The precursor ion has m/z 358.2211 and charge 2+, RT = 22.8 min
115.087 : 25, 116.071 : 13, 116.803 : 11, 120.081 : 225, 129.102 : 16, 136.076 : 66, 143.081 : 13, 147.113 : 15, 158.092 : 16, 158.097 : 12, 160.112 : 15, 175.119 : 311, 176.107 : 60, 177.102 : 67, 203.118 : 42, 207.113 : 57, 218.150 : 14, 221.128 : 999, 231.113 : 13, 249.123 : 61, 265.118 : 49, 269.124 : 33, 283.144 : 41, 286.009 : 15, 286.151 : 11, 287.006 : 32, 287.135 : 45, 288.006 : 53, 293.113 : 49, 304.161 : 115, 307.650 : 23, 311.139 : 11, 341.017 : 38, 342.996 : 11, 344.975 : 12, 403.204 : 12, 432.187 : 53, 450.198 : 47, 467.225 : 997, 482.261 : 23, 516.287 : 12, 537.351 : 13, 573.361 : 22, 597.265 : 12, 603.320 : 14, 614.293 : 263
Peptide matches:
  AAALLEK, probability 75%
  none of these, probability 25%
Neutral mass: 714.428 Da
Fragment matches: a2 = 115.087, y1-H2O = 129.102, b2 = 143.081, y1 = 147.113, y5 = 573.361

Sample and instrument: The biological source of the sample is Phaffia rhodozyma. Sample conditions: strain: CBS 6938; genotype: wild type; material: cells; time: 12 h culture; extract: K-ε-GG ubiquitin remnant peptide enrichment. Protein cleavage by trypsin. Mass spectrometer Q Exactive HF-X, fragmentation HCD.